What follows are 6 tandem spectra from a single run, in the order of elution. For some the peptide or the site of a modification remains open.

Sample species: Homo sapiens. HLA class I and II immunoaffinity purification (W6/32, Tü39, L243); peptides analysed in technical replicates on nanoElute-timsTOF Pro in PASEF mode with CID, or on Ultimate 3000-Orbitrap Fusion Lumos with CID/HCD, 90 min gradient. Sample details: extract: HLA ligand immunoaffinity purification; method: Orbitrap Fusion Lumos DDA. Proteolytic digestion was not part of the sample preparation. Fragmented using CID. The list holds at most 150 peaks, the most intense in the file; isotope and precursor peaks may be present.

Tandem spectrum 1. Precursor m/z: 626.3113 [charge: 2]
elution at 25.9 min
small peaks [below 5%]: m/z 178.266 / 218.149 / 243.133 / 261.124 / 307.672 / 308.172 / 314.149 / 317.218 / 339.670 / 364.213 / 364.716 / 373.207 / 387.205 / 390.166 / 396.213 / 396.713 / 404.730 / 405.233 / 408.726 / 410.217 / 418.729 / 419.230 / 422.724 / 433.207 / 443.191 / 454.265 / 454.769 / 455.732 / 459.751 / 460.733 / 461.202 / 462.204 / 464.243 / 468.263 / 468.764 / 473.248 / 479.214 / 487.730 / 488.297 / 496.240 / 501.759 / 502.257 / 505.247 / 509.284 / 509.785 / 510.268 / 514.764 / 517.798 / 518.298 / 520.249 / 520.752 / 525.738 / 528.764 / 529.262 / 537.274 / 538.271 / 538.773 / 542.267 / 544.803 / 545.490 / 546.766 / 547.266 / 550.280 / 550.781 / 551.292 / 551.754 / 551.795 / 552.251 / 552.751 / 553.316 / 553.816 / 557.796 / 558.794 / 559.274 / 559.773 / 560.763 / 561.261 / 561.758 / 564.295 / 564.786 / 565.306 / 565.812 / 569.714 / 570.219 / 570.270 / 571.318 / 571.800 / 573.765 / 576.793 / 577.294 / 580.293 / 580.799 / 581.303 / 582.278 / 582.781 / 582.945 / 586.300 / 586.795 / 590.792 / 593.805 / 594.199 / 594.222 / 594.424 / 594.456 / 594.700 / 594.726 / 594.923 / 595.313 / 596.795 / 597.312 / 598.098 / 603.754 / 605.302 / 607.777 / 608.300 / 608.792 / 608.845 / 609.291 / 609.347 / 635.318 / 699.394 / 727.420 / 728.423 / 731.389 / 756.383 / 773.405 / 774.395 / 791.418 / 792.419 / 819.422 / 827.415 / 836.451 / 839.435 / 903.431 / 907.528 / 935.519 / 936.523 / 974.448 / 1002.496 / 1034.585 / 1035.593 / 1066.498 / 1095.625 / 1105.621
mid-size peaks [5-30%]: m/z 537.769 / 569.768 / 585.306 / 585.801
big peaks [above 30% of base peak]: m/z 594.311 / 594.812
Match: APYERRAM[Oxidation]EL
Confidence: 0.60
Peak identities:
  479.21 y4
  635.32 y5
  791.42 y6
  396.21 y6^2
  460.73 y7^2
  542.27 y8^2
  590.79 y9^2
  461.20 b4
  773.41 b6
  387.21 b6^2
  422.72 b7^2
  496.24 b8^2
  560.76 b9^2
  243.13 y2-H2O
  390.17 y3-H2O
  571.32 y5-CH4SO
  727.42 y6-CH4SO
  774.40 y6-NH3
  364.21 y6-CH4SO^2
  903.43 y7-NH3
  1066.50 y8-NH3
  510.27 y8-CH4SO^2
  558.79 y9-CH4SO^2
  582.28 y9-NH3^2
  314.15 b3-H2O
  443.19 b4-H2O
  756.38 b6-NH3
  827.42 b7-NH3
  974.45 b8-NH3
  487.73 b8-NH3^2
  551.75 b9-H2O^2
  552.25 b9-NH3^2
  433.21 a4
  594.31 precursor-CH4SO^2
  364.72 y6-CH4SO^2 isotope
  396.71 y6^2 isotope
  462.20 b4 isotope
  552.75 b9-NH3^2 isotope
  561.26 b9^2 isotope
  561.76 b9^2 2nd isotope
  582.78 y9-NH3^2 isotope
  728.42 y6-CH4SO isotope
  792.42 y6 isotope

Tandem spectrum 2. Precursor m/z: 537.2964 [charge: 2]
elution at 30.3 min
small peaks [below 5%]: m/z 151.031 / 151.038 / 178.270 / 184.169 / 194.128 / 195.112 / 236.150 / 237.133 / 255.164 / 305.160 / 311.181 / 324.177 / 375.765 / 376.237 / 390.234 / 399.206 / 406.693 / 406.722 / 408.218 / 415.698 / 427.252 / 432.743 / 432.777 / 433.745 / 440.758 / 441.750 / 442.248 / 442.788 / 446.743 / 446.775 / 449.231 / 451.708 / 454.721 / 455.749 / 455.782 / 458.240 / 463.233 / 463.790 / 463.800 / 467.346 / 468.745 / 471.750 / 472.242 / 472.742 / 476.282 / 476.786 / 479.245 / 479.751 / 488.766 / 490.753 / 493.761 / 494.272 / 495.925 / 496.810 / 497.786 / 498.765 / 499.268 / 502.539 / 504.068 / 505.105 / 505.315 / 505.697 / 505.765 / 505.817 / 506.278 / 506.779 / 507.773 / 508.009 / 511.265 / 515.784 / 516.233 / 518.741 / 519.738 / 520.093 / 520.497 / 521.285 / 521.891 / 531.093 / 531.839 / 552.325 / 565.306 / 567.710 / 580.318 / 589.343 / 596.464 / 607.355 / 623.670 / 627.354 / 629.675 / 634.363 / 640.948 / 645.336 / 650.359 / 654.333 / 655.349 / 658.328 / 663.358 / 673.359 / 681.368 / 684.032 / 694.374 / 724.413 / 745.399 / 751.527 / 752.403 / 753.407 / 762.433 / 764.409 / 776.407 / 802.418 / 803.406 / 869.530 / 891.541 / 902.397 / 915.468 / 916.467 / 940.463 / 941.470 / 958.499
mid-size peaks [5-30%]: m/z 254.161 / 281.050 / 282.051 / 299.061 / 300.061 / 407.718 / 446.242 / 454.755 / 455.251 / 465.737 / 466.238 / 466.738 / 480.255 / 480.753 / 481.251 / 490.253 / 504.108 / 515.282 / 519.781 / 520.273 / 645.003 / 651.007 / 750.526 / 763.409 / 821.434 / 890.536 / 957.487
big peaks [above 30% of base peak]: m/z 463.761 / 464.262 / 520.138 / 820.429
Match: PRGPTATARF
Confidence: 0.99
Backbone bonds with an ion: 8 of 9
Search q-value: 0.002
Species: Homo sapiens
Peak identities:
  494.27 y4
  565.31 y5
  763.41 y7
  820.43 y8
  488.77 y9^2
  254.16 b2
  311.18 b3
  580.32 b6
  681.37 b7
  752.40 b8
  454.76 b9^2
  305.16 y2-NH3
  745.40 y7-H2O
  802.42 y8-H2O
  803.41 y8-NH3
  480.26 y9-NH3^2
  236.15 b2-H2O
  237.13 b2-NH3
  663.36 b7-H2O
  446.24 b9-NH3^2
  552.33 a6
  724.41 a8
  255.16 b2 isotope
  446.74 b9-NH3^2 isotope
  753.41 b8 isotope
  764.41 y7 isotope
  821.43 y8 isotope

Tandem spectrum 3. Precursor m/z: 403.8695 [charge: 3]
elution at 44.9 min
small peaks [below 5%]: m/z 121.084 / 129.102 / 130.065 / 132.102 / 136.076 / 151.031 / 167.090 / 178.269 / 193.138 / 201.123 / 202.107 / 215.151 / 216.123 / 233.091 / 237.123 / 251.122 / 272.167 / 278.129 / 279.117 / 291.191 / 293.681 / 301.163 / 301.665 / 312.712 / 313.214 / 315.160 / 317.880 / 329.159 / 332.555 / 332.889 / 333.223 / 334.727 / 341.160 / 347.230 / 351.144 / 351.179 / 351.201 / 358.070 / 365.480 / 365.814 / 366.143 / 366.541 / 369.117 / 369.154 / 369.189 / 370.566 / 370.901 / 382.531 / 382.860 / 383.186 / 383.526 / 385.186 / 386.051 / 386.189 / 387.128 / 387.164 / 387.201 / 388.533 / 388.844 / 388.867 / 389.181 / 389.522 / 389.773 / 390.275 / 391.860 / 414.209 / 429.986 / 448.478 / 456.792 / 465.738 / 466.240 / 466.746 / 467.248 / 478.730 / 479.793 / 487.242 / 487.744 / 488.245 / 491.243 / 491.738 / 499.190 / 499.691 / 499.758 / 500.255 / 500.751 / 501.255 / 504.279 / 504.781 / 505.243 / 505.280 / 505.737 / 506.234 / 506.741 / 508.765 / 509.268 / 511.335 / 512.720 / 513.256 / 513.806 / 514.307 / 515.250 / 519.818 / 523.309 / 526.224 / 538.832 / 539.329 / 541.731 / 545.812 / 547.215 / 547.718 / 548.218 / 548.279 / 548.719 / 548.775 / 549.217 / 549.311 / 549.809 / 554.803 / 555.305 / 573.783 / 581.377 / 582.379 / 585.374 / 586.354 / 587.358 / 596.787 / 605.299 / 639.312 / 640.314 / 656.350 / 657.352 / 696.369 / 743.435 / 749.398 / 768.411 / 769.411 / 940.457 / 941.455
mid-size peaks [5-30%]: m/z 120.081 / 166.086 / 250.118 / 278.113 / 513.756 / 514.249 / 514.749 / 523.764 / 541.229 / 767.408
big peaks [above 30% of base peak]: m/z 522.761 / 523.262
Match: NYKKFYEAF
Confidence: 0.98
Backbone bonds with an ion: 4 of 8
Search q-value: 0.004
Species: Homo sapiens
Peak identities:
  166.09 y1
  237.12 y2
  466.75 y7^2
  548.28 y8^2
  278.11 b2
  487.24 b7^2
  522.76 b8^2
  389.18 b3-NH3
  414.21 b6-NH3^2
  478.73 b7-NH3^2
  513.76 b8-H2O^2
  514.25 b8-NH3^2
  250.12 a2
  605.30 precursor^2
  120.08 imm. F
  136.08 imm. Y
  121.08 imm. F isotope
  167.09 y1 isotope
  251.12 a2 isotope
  279.12 b2 isotope
  467.25 y7^2 isotope
  487.74 b7^2 isotope
  488.25 b7^2 2nd isotope
  514.75 b8-NH3^2 isotope
  515.25 b8-NH3^2 2nd isotope
  523.26 b8^2 isotope
  523.76 b8^2 2nd isotope
  548.78 y8^2 isotope

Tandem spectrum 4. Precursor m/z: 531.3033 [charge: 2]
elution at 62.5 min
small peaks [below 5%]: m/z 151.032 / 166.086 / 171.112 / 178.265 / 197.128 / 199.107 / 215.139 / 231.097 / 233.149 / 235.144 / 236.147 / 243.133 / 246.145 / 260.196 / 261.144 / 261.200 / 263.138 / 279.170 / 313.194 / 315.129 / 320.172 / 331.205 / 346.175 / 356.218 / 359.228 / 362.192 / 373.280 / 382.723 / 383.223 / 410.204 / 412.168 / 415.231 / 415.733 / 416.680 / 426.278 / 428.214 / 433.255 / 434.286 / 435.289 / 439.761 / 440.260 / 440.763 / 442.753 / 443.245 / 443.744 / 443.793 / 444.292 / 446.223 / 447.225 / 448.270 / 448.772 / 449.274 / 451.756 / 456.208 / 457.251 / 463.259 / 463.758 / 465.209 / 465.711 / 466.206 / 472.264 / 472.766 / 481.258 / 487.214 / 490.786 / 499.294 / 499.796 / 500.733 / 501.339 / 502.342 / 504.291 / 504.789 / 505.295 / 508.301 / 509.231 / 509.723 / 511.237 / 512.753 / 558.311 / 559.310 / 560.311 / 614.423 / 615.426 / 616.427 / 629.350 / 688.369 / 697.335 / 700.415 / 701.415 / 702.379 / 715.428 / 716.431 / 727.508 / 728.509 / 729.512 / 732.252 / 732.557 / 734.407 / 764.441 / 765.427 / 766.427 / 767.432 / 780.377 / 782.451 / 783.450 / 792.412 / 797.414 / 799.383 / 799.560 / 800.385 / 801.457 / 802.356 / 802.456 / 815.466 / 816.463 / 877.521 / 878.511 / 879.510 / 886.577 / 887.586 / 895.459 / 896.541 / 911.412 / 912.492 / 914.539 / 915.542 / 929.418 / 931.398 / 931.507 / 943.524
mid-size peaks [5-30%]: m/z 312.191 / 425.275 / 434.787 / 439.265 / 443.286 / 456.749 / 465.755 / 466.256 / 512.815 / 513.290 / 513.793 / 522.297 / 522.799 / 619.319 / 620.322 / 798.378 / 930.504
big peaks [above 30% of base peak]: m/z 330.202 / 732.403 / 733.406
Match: RYLADLPTL
Confidence: 0.99
Backbone bonds with an ion: 7 of 8
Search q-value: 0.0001
Species: Homo sapiens
Peak identities:
  233.15 y2
  330.20 y3
  443.29 y4
  558.31 y5
  629.35 y6
  320.17 b2
  433.26 b3
  504.29 b4
  619.32 b5
  732.40 b6
  415.23 b7^2
  930.50 b8
  465.76 b8^2
  215.14 y2-H2O
  312.19 y3-H2O
  425.28 y4-H2O
  912.49 b8-H2O
  456.75 b8-H2O^2
  522.30 precursor-H2O^2
  171.11 internal PT-CO
  199.11 internal PT
  313.19 y3-H2O isotope
  331.21 y3 isotope
  415.73 b7^2 isotope
  426.28 y4-H2O isotope
  444.29 y4 isotope
  457.25 b8-H2O^2 isotope
  466.26 b8^2 isotope
  505.30 b4 isotope
  620.32 b5 isotope
  733.41 b6 isotope
  734.41 b6 2nd isotope
  931.51 b8 isotope

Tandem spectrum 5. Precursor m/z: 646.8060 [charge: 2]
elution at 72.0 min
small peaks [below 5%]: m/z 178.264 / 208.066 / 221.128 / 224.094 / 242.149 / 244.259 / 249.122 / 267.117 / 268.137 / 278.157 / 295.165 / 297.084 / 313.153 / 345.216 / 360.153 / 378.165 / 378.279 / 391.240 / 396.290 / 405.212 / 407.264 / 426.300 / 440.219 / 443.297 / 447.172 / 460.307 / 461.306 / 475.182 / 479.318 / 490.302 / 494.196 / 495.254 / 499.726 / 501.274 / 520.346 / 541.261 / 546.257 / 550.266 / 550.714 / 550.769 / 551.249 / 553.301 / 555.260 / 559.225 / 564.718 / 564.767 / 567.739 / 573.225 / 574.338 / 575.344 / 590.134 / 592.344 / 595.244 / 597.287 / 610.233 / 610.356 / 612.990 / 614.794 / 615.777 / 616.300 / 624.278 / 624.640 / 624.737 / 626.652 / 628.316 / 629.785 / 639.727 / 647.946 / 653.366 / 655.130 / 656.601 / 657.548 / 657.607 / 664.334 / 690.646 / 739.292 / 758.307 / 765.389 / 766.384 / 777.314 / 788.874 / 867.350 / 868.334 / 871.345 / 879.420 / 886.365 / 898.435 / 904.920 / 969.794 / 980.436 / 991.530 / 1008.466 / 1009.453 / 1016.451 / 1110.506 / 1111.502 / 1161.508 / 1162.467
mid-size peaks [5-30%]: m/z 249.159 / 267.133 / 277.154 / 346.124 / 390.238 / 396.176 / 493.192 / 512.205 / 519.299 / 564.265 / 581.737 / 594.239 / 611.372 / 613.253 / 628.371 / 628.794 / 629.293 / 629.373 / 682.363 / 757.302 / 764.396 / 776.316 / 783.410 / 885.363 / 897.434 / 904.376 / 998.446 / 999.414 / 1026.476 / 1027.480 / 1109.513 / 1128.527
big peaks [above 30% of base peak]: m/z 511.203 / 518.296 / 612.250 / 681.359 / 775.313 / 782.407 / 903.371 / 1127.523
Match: LYLQYTDETF
Confidence: 0.99
Backbone bonds with an ion: 8 of 9
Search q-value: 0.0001
Species: Homo sapiens
Peak identities:
  267.13 y2
  396.18 y3
  511.20 y4
  612.25 y5
  775.31 y6
  903.37 y7
  1016.45 y8
  277.15 b2
  390.24 b3
  518.30 b4
  681.36 b5
  782.41 b6
  897.43 b7
  1026.48 b8
  1127.52 b9
  249.12 y2-H2O
  378.17 y3-H2O
  493.19 y4-H2O
  594.24 y5-H2O
  757.30 y6-H2O
  885.36 y7-H2O
  998.45 y8-H2O
  1161.51 y9-H2O
  501.27 b4-NH3
  664.33 b5-NH3
  764.40 b6-H2O
  879.42 b7-H2O
  1008.47 b8-H2O
  1009.45 b8-NH3
  1109.51 b9-H2O
  249.16 a2
  490.30 a4
  653.37 a5
  242.15 internal LQ
  346.12 internal TDE
  405.21 internal YLQ
  447.17 internal TDET
  268.14 y2 isotope
  278.16 b2 isotope
  391.24 b3 isotope
  494.20 y4-H2O isotope
  512.21 y4 isotope
  519.30 b4 isotope
  595.24 y5-H2O isotope
  613.25 y5 isotope
  682.36 b5 isotope
  758.31 y6-H2O isotope
  776.32 y6 isotope
  777.31 y6 2nd isotope
  783.41 b6 isotope
  886.37 y7-H2O isotope
  898.44 b7 isotope
  904.38 y7 isotope
  1027.48 b8 isotope
  1128.53 b9 isotope

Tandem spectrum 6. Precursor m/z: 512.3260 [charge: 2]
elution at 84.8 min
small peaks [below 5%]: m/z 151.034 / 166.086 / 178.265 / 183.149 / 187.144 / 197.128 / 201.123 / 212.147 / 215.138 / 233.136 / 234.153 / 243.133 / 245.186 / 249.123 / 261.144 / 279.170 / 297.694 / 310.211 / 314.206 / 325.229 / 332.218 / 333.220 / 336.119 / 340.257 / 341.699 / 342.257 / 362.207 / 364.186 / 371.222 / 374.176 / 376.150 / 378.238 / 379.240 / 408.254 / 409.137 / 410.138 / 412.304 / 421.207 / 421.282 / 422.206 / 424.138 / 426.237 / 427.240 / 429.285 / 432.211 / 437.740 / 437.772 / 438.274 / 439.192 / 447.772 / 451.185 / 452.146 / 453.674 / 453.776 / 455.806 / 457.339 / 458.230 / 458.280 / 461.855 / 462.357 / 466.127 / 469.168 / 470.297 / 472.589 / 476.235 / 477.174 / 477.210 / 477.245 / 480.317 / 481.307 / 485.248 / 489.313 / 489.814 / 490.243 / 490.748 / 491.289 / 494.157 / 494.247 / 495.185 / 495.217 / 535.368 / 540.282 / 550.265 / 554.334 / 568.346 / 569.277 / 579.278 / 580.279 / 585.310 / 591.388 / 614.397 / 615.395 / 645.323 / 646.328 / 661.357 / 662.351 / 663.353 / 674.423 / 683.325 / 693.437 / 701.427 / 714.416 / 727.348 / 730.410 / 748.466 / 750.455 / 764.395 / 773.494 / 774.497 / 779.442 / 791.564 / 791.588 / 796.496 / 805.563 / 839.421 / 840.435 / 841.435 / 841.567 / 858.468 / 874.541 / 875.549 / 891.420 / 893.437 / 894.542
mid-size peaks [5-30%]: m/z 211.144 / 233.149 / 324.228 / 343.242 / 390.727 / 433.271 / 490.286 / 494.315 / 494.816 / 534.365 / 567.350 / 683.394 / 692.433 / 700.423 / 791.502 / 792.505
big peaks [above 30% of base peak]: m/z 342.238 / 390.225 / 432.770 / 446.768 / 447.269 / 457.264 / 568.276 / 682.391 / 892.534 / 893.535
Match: IPLPLGTVTI
Confidence: 0.99
Backbone bonds with an ion: 7 of 9
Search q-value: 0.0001
Peak identities:
  233.15 y2
  332.22 y3
  490.29 y5
  700.42 y7
  211.14 b2
  324.23 b3
  421.28 b4
  534.37 b5
  591.39 b6
  692.43 b7
  791.50 b8
  215.14 y2-H2O
  314.21 y3-H2O
  674.42 b7-H2O
  773.49 b8-H2O
  874.54 b9-H2O
  183.15 a2
  212.15 b2 isotope
  234.15 y2 isotope
  325.23 b3 isotope
  333.22 y3 isotope
  491.29 y5 isotope
  535.37 b5 isotope
  693.44 b7 isotope
  701.43 y7 isotope
  774.50 b8-H2O isotope
  792.51 b8 isotope
  875.55 b9-H2O isotope
Probably co-isolated: VPIFPQPLI (2+, m/z 512.32): b2 197.13, y2 245.19, b3 310.21, y3 342.24, y4 470.30, b5 554.33, y5 567.35, b6 682.39, y6 714.42, b7 779.44, b8 892.53